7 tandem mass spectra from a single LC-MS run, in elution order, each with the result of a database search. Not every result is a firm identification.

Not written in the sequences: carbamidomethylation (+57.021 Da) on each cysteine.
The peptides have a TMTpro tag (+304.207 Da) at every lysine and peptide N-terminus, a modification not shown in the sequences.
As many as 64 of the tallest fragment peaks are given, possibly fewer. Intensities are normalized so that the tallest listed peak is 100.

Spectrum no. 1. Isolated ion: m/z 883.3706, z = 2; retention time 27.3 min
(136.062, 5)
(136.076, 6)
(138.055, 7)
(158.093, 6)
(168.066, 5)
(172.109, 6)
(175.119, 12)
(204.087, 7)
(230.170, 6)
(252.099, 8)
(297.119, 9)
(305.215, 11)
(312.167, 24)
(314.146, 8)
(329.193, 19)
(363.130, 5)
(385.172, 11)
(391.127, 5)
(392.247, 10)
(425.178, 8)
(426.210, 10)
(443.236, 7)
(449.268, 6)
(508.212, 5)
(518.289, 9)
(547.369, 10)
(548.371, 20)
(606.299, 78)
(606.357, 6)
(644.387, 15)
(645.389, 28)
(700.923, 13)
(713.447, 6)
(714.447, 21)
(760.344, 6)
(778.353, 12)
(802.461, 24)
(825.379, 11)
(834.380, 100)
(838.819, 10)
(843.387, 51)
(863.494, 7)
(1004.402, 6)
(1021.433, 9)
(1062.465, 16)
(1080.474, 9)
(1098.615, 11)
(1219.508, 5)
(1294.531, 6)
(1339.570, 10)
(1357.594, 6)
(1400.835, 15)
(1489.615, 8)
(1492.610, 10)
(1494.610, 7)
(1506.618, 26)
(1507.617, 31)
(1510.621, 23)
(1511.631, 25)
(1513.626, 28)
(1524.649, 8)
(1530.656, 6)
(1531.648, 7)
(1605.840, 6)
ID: SGS[Phospho]ENEGDYNPGR
P(correct): 99%
Close rivals: none in contention
Explained intensity: 39%; Cleavages seen: 8 of 12; Peptide ends: one end was not made by the enzyme
Peak labels: Y immonium 136.076; y1-NH3 158.093; y1 175.119; whole tag 305.215; y3-NH3 312.167; y3 329.193; b1 392.247; y4-NH3 426.210; y4 443.236; b2 449.268; b3-H3PO4 518.289; y5 606.299; y7-H2O 760.344; y7 778.353; prec-H3PO4^2 834.380; y9-NH3 1004.402; y9 1021.433; b8-H3PO4 1062.465; b10-H3PO4 1339.570

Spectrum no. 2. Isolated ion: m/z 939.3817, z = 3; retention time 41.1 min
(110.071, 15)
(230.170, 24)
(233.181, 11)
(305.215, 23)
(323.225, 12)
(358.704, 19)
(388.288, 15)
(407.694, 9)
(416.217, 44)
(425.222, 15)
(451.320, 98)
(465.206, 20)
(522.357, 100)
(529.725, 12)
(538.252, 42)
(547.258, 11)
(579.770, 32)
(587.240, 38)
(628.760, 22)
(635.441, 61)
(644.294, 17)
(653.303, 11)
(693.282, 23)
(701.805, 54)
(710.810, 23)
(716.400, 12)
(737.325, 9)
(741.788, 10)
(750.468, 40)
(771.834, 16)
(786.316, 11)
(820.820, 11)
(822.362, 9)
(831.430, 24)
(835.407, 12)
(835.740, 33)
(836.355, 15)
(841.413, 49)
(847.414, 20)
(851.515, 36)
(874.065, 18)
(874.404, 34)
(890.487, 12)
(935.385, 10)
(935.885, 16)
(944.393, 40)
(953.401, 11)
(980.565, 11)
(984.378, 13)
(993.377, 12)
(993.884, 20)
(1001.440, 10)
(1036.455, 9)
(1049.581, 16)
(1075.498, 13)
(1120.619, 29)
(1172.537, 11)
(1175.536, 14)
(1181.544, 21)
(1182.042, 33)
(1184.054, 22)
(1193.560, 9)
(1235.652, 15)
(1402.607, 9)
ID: no confident match

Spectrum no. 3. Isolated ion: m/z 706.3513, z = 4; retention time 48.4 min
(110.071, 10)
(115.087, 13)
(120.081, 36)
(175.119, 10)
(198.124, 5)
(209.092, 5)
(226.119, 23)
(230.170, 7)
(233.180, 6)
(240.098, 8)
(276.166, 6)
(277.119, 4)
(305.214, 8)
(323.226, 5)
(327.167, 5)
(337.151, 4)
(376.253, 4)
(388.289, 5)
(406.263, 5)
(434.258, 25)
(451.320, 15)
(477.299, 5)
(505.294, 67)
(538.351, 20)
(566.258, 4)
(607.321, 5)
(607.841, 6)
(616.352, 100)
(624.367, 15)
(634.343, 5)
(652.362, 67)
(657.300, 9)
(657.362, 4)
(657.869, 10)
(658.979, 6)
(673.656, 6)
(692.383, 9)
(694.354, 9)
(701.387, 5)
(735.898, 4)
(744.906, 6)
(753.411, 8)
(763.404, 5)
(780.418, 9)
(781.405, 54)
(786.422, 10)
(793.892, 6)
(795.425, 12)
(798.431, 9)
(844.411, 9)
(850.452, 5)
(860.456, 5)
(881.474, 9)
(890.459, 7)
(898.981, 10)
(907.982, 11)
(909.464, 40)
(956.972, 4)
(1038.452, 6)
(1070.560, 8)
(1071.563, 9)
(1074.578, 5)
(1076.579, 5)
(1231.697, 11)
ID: EAFEQPQTSST[Phospho]PPRDLDSK picked at isotope +1
P(correct): 90%
Close rivals: EAFEQPQTSS[Phospho]TPPRDLDSK picked at isotope +1 (prob. 5%)
Explained intensity: 73%; Cleavages seen: 10 of 18
Peak labels for the leading candidate: F immonium 120.081; int QP-CO 198.124; int QP 226.119; int FE 277.119; whole tag 305.214; int PQT 327.167; a1 406.263; b1 434.258; y1 451.320; a2 477.299; b2 505.294; y2 538.351; y8-NH3^2 607.841; y8^2 616.352; a3 624.367; b3 652.362; y9-H3PO4^2 657.869; int PPRDLD 694.354; y10-H3PO4^2 701.387; y11-H3PO4^2 744.906; a4 753.411; b4 781.405; y11^2 793.892; y12-H3PO4^2 795.425; y12^2 844.411; a5 881.474; y14-H3PO4^2 907.982; b5 909.464; y14^2 956.972; y8 1231.697

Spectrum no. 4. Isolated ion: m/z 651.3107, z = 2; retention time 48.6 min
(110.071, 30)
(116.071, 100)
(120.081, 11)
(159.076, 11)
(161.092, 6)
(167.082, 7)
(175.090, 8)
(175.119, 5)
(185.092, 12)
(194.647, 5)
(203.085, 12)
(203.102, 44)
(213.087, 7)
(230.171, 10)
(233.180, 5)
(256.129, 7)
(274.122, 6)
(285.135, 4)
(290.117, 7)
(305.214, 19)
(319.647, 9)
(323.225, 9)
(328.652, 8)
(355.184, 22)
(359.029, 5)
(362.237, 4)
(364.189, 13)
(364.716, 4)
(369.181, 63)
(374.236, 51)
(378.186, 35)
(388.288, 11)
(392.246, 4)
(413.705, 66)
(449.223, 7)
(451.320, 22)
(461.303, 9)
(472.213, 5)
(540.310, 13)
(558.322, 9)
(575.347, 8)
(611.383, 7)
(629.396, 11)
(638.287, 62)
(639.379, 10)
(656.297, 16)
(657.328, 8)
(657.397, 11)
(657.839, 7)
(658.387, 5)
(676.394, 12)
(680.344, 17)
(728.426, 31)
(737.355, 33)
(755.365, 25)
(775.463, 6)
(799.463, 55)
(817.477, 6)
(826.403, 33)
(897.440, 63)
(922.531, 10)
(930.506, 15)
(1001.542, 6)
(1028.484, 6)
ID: S[Phospho]PSVAAMASP
P(correct): 99%
Close rivals: none in contention
Explained intensity: 51%; Cleavages seen: 8 of 9; Peptide ends: one end was not made by the enzyme
Peak labels: y1 116.071; int AS 159.076; int AM-CO 175.090; y2-H2O 185.092; int AM 203.085; y2 203.102; y3-H2O 256.129; int AAM 274.122; int MAS 290.117; whole tag 305.214; b1 472.213; b3-H3PO4 558.322; b3-H2O 638.287; b3 656.297; b5-H3PO4 728.426; b4-H2O 737.355; b4 755.365; b6-H3PO4 799.463; b5 826.403; b6 897.440; b7-H3PO4 930.506; b8-H3PO4 1001.542; b7 1028.484

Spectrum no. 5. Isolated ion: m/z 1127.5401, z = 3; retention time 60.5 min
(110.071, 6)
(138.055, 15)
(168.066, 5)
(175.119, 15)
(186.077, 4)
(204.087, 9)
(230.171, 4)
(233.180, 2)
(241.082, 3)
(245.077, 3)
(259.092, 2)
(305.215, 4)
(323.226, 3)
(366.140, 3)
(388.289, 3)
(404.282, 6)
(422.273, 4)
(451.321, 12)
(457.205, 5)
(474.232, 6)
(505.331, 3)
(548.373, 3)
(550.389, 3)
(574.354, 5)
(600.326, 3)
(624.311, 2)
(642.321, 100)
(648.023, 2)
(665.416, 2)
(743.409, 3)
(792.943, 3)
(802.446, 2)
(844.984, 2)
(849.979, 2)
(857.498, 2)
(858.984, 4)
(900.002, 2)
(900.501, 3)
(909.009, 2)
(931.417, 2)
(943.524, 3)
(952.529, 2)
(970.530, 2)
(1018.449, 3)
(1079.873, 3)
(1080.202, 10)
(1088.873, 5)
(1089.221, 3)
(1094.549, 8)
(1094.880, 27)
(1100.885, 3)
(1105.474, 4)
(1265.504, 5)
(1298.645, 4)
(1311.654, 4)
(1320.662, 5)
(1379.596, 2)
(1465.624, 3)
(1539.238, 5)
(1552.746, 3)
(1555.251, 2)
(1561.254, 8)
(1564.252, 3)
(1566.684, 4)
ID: VTS[Phospho]LRSPGASVSSSLTSLCSSSSDPAPSDR picked at isotope +1
P(correct): 40%
Close rivals: VTSLRSPGASVSSS[Phospho]LTSLCSSSSDPAPSDR picked at isotope +1 (prob. 10%); VTSLRSPGASVSS[Phospho]SLTSLCSSSSDPAPSDR picked at isotope +1 (prob. 10%); VTSLRSPGASVS[Phospho]SSLTSLCSSSSDPAPSDR picked at isotope +1 (prob. 10%)
Peak labels for the leading candidate: y1 175.119; whole tag 305.215; b1 404.282; b5-H3PO4^2 422.273; y4-NH3 457.205; y4 474.232; b2 505.331; b3-H3PO4 574.354; y6-H2O 624.311; y6 642.321; b16-H3PO4^2 909.009; y9 931.417; b17-H3PO4^2 952.529; y10 1018.449; prec-H3PO4^3 1094.549; prec-H3PO4^3+i 1094.880; y11 1105.474; y12 1265.504; b24-H3PO4^2 1320.662; y14 1465.624; y15 1566.684

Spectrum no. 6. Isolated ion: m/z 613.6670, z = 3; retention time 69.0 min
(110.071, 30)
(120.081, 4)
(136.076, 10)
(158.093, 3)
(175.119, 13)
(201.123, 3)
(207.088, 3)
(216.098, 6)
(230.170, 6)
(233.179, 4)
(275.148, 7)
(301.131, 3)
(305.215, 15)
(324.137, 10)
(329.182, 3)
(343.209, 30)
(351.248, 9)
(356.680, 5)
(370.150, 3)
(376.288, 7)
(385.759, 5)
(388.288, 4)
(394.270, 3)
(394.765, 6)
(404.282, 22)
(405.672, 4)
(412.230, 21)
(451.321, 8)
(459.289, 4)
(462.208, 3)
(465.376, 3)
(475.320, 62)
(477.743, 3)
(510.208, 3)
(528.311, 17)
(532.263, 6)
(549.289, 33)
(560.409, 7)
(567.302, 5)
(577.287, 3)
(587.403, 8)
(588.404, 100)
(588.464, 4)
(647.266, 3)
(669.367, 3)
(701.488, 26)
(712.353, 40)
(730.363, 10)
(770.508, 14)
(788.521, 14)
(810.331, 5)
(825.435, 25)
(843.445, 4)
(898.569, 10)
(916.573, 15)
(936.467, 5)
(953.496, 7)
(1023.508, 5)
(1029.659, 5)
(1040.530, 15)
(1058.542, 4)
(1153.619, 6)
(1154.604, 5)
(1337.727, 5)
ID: VALLSQLYHS[Phospho]PAR
P(correct): 99%
Close rivals: none in contention
Explained intensity: 81%; Cleavages seen: 11 of 12; Peptide ends: one end was not made by the enzyme
Peak labels: H immonium 110.071; Y immonium 136.076; y1-NH3 158.093; y1 175.119; int LS 201.123; int SQ 216.098; y5-H3PO4^2 275.148; int YH 301.131; whole tag 305.215; y5^2 324.137; int LSQ 329.182; y3 343.209; y6-H3PO4^2 356.680; a1 376.288; b1 404.282; y6^2 405.672; y4-H3PO4 412.230; y7^2 462.208; b2 475.320; y4 510.208; y5-H3PO4 549.289; a3 560.409; b3 588.404; y5 647.266; y12-H3PO4^2 669.367; b4 701.488; y6-H3PO4 712.353; b5-H2O 770.508; b5 788.521; y6 810.331; y7-H3PO4 825.435; b6-H2O 898.569; b6 916.573; y8-H3PO4 953.496; b7 1029.659; y9-H3PO4 1040.530; y10-H3PO4 1153.619; y12-H3PO4 1337.727

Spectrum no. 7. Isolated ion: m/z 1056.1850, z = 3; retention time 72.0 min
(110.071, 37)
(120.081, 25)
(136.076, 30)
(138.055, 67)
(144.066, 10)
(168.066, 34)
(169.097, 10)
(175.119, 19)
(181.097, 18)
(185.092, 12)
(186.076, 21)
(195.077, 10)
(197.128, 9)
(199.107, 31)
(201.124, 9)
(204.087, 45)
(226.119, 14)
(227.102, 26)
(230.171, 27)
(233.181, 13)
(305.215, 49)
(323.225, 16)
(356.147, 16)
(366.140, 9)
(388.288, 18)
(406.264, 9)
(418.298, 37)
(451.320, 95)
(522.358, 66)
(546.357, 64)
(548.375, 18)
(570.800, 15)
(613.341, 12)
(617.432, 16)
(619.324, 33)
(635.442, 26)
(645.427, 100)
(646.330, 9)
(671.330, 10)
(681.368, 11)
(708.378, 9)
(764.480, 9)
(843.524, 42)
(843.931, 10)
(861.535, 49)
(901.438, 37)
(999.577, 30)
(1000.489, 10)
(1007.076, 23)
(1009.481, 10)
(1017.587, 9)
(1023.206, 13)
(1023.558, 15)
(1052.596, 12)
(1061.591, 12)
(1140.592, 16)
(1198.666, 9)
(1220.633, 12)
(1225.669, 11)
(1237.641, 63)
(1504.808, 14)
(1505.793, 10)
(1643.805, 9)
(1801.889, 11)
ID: LQVPTPEEMSNLT[Phospho]PESS[Phospho]PELAK picked at isotope +1
P(correct): 50%
Close rivals: LQVPTPEEMS[Phospho]NLTPESS[Phospho]PELAK picked at isotope +1 (prob. 25%); LQVPTPEEMSNLT[Phospho]PES[Phospho]SPELAK picked at isotope +1 (prob. 15%); LQVPTPEEMS[Phospho]NLTPES[Phospho]SPELAK picked at isotope +1 (prob. 10%)
Peak labels for the leading candidate: whole tag 305.215; int PEE 356.147; b1 418.298; y1 451.320; y2 522.358; b2 546.357; a3 617.432; y3 635.442; b3 645.427; y9^2 671.330; y4 764.480; b5 843.524; y5 861.535; y7-H3PO4 1017.587; b7-NH3 1052.596; b8 1198.666

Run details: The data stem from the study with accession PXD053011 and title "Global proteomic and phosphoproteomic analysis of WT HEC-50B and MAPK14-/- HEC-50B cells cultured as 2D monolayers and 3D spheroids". Taxon: Homo sapiens. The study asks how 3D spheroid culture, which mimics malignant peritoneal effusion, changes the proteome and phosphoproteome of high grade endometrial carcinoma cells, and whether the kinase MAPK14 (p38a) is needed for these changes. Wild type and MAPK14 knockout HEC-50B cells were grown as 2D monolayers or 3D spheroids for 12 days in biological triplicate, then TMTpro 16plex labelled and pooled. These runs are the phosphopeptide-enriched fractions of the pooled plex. Experimental condition: strain: HEC-50B; material: cells; time: 12 days culture; extract: phosphopeptides (Fe-NTA enrichment); mixed conditions: wild type and MAPK14 knockout, 2D monolayer and 3D spheroid; fraction: 2. Protein cleavage by trypsin. Spectra from Orbitrap Exploris 480, fragmentation method HCD.